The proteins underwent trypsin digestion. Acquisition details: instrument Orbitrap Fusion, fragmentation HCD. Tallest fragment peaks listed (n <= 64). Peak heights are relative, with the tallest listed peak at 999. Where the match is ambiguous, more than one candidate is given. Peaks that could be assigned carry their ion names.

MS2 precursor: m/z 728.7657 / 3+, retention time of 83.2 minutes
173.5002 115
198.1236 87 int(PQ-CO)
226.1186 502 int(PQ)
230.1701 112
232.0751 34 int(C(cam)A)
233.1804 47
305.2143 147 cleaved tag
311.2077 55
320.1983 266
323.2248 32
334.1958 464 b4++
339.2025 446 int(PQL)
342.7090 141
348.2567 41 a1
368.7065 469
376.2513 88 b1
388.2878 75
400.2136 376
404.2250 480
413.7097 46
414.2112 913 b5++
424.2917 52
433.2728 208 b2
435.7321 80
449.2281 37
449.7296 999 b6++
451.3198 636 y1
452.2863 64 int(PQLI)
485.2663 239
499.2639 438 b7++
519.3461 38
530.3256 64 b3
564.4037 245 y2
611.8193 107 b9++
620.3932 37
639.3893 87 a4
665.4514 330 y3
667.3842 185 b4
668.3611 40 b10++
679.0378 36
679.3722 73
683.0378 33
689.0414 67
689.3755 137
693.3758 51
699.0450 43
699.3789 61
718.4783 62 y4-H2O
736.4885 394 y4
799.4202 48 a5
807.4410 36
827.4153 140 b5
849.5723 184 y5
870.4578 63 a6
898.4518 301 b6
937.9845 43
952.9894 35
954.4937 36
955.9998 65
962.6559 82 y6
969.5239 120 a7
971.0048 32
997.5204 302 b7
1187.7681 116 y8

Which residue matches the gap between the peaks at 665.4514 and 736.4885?
The spacing comes out at 71.0371. That corresponds to alanine (A), residue mass 71.0371.

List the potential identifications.
(tmtpro)-AGPHC(cam)AVPQLIATLK(tmtpro)
How sure: 99%

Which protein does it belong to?
Platelet factor 4 (Pf4, P06765), residues 67 to 81.